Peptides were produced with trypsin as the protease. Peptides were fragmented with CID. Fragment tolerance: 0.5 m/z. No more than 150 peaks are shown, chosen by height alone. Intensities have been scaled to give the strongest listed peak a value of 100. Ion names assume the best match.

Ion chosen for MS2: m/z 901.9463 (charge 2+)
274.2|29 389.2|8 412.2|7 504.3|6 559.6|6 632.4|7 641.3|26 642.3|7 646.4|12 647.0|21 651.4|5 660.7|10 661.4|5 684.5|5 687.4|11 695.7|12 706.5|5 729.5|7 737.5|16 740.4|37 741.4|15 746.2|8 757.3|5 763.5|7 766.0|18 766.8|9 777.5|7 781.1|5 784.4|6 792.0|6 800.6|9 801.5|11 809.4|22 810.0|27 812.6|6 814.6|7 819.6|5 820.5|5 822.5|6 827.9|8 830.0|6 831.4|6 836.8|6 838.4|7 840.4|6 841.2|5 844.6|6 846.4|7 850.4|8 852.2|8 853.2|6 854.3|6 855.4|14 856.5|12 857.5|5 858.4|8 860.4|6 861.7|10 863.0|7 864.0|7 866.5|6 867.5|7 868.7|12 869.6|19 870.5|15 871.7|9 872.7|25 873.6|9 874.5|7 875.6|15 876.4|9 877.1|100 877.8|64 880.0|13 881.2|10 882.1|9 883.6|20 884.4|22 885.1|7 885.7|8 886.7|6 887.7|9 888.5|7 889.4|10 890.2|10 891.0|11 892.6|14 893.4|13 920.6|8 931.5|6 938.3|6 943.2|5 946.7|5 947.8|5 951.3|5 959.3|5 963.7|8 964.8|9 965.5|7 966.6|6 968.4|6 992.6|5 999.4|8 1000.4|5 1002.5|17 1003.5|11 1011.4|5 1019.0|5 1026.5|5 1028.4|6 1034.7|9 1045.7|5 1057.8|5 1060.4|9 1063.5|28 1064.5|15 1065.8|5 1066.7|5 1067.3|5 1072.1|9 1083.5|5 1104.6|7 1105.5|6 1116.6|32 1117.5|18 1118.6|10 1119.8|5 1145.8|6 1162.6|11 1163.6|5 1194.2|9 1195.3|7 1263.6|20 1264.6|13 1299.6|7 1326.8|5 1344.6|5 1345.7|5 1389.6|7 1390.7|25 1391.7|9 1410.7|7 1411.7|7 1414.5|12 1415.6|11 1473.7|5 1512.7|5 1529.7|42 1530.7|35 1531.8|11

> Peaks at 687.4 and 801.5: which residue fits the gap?
Gap of 114.1 observed, consistent with residue mass 114.0 for asparagine (N).

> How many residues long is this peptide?
It contains 16 residues.

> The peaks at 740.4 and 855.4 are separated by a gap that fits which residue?
The match is aspartate (D): gap 115.0, residue mass 115.0.

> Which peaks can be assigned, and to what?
{"274.2": "y2 +VR", "389.2": "y3 +D", "504.3": "y4 +D", "641.3": "y5 +H", "740.4": "y6 +V", "855.4": "y7 +D", "1002.5": "y8 +F", "1116.6": "y9 +N", "1263.6": "y10 +F", "1473.7": "y12 +PL", "737.5": "y12++", "1530.7": "y13 +G", "766.0": "y13++", "809.4": "y14++ +S", "687.4": "b7", "801.5": "b8 +N", "1063.5": "b10 +FD", "1162.6": "b11 +V", "1299.6": "b12 +H", "1414.5": "b13 +D", "1529.7": "b14 +D", "838.4": "y7-NH3", "784.4": "b8-NH3", "931.5": "b9-NH3", "642.3": "y5 M+1", "741.4": "y6 M+1", "1003.5": "y8 M+1", "1064.5": "b10 M+1", "1117.5": "y9 M+1", "1163.6": "b11 M+1", "1264.6": "y10 M+1", "1415.6": "b13 M+1", "1531.8": "y13 M+1"}

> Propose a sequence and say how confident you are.
1. GKSGPLFNFDVHDDVR, probability 0.99

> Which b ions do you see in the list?
b7, b8, b10, b11, b12, b13 and b14.

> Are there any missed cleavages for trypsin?
1 found, after K2.

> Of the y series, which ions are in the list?
y2, y3, y4, y5, y6, y7, y8, y9, y10, y12, y13 and y14.

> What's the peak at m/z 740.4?
mz=740.4; ion=y6; description=the last 6 residues (VHDDVR), charge 1+